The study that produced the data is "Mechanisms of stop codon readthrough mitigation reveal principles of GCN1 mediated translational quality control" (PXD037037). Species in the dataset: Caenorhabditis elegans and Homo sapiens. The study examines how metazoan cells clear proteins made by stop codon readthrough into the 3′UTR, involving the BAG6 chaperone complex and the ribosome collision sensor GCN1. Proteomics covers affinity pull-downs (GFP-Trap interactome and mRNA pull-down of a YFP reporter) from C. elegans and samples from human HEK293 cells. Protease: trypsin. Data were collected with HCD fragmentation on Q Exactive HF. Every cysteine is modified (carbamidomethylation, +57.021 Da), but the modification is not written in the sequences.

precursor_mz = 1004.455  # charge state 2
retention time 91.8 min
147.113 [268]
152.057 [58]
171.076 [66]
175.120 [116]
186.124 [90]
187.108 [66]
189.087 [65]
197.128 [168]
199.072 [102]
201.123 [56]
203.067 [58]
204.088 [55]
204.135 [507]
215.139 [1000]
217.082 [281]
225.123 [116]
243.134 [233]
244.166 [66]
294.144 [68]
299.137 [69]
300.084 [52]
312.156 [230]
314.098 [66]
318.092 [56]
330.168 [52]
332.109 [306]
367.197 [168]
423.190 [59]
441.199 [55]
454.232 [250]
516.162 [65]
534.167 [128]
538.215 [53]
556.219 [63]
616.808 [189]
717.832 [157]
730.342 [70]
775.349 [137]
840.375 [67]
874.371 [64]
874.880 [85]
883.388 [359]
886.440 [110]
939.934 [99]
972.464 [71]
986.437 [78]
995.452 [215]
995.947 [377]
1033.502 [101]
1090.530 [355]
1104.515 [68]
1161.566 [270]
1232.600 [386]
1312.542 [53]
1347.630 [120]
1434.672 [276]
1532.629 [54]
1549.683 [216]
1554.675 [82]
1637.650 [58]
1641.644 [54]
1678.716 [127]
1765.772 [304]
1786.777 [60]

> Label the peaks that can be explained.
147.113 y1 | 204.135 y2 | 367.197 y3 | 454.232 y4 | 730.342 y6 | 886.440 y7 | 1033.502 y8 | 1090.530 y9 | 1161.566 y10 | 1232.600 y11 | 616.808 y11^2 | 1347.630 y12 | 1434.672 y13 | 717.832 y13^2 | 1549.683 y14 | 775.349 y14^2 | 1678.716 y15 | 1765.772 y16 | 883.388 y16^2 | 939.934 y17^2 | 243.134 b2 | 330.168 b3 | 1554.675 b14 | 186.124 y2-H2O | 187.108 y2-NH3 | 874.371 y16-H2O^2 | 874.880 y16-NH3^2 | 225.123 b2-H2O | 312.156 b3-H2O | 441.199 b4-H2O | 556.219 b5-H2O | 1786.777 b16-H2O | 215.139 a2 | 995.452 parent-H2O^2 | 995.947 parent-NH3^2 | 189.087 int. SE-CO | 199.072 int. SE-H2O | 201.123 int. IS | 203.067 int. DS | 217.082 int. SE | 300.084 int. DSD-H2O | 314.098 int. SED-H2O | 318.092 int. DSD | 332.109 int. SED

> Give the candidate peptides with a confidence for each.
EISEDSDAAGFRFESYGK
Estimated probability: 0.99
Lower-ranked matches: none

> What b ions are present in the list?
b2, b3 and b14.

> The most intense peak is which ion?
For m/z 215.139, the assignment is a2: the first 2 residues (EI), charge 1+, minus CO.

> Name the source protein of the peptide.
Neuroglian (sax-7, Q53U87, Caenorhabditis elegans), residues 293 to 310.